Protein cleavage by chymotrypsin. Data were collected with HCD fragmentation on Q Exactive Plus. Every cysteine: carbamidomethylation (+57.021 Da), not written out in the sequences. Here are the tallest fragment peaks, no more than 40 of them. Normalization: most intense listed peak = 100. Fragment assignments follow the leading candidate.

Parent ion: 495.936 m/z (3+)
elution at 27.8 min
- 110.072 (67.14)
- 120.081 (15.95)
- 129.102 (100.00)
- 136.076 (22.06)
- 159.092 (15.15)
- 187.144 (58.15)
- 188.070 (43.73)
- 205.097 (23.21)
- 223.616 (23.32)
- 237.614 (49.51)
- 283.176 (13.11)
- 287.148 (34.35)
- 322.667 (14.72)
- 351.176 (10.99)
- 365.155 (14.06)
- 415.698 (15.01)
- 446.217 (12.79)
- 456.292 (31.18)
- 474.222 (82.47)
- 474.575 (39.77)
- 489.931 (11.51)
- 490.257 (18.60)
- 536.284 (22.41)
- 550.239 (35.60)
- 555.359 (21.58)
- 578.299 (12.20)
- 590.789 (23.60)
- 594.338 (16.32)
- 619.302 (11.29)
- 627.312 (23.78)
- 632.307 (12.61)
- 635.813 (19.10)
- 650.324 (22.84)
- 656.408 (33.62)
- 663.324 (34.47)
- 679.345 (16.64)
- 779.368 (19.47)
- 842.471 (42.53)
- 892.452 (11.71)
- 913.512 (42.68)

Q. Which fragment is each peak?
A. 456.292 [y4], 555.359 [y5 +V], 656.408 [y6 +T], 842.471 [y8 +GE], 913.512 [y9 +A], 474.222 [b4], 237.614 [b4^2+], 287.148 [b5^2+ +V], 322.667 [b6^2+ +A], 351.176 [b7^2+ +G], 415.698 [b8^2+ +E], 489.931 [parent-H2O^3+], 490.257 [parent-NH3^3+], 110.072 [Imm-H]

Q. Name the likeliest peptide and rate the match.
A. HQAHVAGETVARPL (99%)

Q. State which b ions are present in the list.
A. b4, b5, b6, b7 and b8.

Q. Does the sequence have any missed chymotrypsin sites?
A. Zero.

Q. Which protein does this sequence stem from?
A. Lysosomal alpha-glucosidase (GAA, P10253), residues 714 to 727.

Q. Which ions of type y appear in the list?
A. y4, y5, y6, y8 and y9.